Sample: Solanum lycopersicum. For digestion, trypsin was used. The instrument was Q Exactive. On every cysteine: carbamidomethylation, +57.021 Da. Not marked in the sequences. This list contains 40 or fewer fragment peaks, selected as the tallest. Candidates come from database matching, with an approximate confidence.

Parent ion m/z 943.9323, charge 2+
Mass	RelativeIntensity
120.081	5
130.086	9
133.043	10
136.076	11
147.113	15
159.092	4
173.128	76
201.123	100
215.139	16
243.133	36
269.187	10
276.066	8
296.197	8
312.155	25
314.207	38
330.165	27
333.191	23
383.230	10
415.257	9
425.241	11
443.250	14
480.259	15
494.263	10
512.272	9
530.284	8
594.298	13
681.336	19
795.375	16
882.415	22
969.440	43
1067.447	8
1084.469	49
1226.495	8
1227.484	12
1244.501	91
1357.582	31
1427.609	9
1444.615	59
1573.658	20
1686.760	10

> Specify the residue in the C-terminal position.
K, that is, lysine.

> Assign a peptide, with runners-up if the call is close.
SILESLCDSSNSNFWK
Probability: 99%

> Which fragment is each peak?
147.11: y(1) +K; 333.19: y(2) +W; 480.26: y(3) +F; 594.30: y(4) +N; 681.34: y(5) +S; 795.38: y(6) +N; 882.42: y(7) +S; 969.44: y(8) +S; 1084.47: y(9) +D; 1244.50: y(10) +C; 1357.58: y(11) +L; 1444.62: y(12) +S; 1573.66: y(13) +E; 201.12: b(2) +SI; 314.21: b(3) +L; 443.25: b(4) +E; 530.28: b(5) +S; 130.09: y(1)-17; 1067.45: y(9)-17; 1226.50: y(10)-18; 1227.48: y(10)-17; 296.20: b(3)-18; 425.24: b(4)-18; 512.27: b(5)-18; 173.13: a(2); 415.26: a(4); 215.14: LE-28 internal; 243.13: LE internal; 276.07: CD internal; 312.16: LES-18 internal; 330.17: LES internal; 120.08: immonium F; 133.04: immonium C(cam); 159.09: immonium W

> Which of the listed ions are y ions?
y1, y2, y3, y4, y5, y6, y7, y8, y9, y10, y11, y12 and y13.